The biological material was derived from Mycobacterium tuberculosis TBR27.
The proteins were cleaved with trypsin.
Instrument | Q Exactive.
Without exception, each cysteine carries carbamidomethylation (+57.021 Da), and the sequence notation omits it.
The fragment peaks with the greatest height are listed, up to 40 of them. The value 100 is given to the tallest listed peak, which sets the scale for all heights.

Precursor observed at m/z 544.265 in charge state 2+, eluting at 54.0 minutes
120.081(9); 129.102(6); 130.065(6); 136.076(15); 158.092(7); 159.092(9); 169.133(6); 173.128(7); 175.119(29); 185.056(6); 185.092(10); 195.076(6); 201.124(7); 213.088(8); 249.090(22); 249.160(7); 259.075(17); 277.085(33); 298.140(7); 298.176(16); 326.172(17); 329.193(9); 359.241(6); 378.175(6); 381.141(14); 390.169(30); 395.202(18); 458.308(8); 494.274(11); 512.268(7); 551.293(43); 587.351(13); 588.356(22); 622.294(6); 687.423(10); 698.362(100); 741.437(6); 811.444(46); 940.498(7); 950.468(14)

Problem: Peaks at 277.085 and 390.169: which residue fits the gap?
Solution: The gap is 113.084, which matches leucine or isoleucine (L/I), residue mass 113.084.

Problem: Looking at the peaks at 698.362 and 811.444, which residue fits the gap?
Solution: Observed difference: 113.082. Matching residue: leucine or isoleucine (L/I). Residue mass: 113.084.

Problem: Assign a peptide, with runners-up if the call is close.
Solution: M(+15.99)EIFGVGYR [99%]

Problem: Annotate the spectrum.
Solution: 698.362 is y6, 811.444 is y7, 551.293 is y5, 277.085 is b2, 390.169 is b3, 175.119 is y1, 249.090 is a2, 395.202 is y3, 259.075 is b2-H2O, 326.172 is b3-CH4SO, 136.076 is immonium Y, 494.274 is y4, 120.081 is immonium F, 213.088 is b2-CH4SO, 158.092 is y1-NH3, 512.268 is p-CH4SO²⁺, 378.175 is y3-NH3

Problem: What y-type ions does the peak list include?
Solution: y1, y3, y4, y5, y6 and y7.